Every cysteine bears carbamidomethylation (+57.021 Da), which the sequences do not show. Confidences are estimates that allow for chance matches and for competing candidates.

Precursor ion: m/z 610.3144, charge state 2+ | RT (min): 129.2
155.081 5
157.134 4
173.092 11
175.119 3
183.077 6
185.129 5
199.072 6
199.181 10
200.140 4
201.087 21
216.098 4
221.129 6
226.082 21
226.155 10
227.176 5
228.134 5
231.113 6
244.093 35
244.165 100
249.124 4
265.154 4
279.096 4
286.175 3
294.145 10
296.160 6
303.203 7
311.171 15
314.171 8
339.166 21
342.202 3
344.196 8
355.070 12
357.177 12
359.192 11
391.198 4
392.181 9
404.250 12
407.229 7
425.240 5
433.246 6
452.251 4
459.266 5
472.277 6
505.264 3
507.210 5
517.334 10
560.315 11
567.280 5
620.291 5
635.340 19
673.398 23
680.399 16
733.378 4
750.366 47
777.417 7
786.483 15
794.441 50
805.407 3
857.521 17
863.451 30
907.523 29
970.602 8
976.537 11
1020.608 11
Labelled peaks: {"244.17": "y2", "359.19": "y3", "472.28": "y4", "635.34": "y5", "750.37": "y6", "863.45": "y7", "976.54": "y8", "244.09": "b2", "357.18": "b3", "226.16": "y2-H2O", "226.08": "b2-H2O", "339.17": "b3-H2O", "452.25": "b4-H2O", "567.28": "b5-H2O", "216.10": "a2", "199.18": "internal-LL-CO", "200.14": "internal-NL-CO", "227.18": "internal-LL", "228.13": "internal-NL", "279.10": "internal-DY", "342.20": "internal-LLD", "392.18": "internal-LDY", "505.26": "internal-LLDY", "507.21": "internal-DYID"}
Ranked matches:
1. ENLLDYIDPK (99%)
Modified residues: none | Chemical formula: C55H86N12O19 | Calculated monoisotopic mass: 1218.6132 Da | Precursor error: +0.8 ppm | Share of listed intensity explained: 49% | Protein match: Thiazole synthase (thiG, O67926) | Protein positions: 64-73 | Species: Aquifex aeolicus | Observed mass: 1218.614 Da | Stretches of unproven order: E1-N2, P9-K10
Apparently also in the isolation window: FTLAILTVQGR (2+), giving y1 175.12, b2 249.12, b4 433.25, y4 459.27, y5 560.32, y6 673.40, y7 786.48, y8 857.52, y9 970.60

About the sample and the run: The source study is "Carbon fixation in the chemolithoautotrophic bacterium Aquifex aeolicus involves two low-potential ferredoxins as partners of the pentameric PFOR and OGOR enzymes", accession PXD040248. Species: Aquifex aeolicus. Recorded for this sample: strain: VF5; material: cells; medium: SME mineral medium with thiosulfate under H2/CO2; time: late exponential phase; extract: total protein extract (5% SDS), S-Trap digestion. Digestion enzyme: trypsin. Instrument and fragmentation method: Q Exactive, HCD.